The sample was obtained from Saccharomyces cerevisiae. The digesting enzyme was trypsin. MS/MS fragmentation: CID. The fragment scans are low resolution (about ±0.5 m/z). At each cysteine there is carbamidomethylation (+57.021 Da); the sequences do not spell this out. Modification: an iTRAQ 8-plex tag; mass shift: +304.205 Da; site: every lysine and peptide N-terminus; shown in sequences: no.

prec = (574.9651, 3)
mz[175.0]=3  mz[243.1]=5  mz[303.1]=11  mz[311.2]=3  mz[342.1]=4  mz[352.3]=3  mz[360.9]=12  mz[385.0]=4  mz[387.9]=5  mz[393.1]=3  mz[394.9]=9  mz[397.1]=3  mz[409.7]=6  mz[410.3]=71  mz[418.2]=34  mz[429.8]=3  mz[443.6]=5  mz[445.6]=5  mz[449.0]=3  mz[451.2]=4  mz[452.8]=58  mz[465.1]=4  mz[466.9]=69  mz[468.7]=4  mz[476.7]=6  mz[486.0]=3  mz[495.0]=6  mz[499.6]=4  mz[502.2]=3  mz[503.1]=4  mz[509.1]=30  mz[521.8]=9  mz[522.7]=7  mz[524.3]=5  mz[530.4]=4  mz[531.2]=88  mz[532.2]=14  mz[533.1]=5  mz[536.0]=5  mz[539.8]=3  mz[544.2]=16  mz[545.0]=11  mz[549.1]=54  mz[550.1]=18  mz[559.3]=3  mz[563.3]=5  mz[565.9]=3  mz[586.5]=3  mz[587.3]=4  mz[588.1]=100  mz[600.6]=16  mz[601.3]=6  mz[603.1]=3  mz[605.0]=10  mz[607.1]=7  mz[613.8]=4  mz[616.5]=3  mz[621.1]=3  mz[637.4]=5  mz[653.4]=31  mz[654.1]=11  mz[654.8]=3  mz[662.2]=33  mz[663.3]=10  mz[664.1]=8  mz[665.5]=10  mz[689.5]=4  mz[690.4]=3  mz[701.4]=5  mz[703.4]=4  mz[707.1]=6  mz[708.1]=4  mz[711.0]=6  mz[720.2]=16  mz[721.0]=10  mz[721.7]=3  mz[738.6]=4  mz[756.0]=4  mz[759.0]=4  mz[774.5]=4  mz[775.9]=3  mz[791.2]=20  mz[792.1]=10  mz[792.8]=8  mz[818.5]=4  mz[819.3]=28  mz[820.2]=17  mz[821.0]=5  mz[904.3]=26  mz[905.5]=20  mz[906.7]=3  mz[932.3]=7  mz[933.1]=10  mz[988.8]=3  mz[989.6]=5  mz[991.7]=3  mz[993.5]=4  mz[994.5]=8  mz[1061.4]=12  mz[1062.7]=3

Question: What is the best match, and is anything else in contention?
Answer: DNWVIEIMDQR
Chance of being right: 0.99

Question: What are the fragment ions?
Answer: 175.0 [y1+], 303.1 [y2+], 418.2 [y3+], 452.8 [y7++], 466.9 [b5++], 502.2 [y8++], 531.2 [b6++], 549.1 [y4+], 550.1 [y4+ iso1], 588.1 [b7++], 653.4 [b8++], 662.2 [y5+], 663.3 [y5+ iso1], 720.2 [b3+], 791.2 [y6+], 792.1 [y6+ iso1], 819.3 [b4+], 820.2 [b4+ iso1], 904.3 [y7+], 932.3 [b5+], 1061.4 [b6+]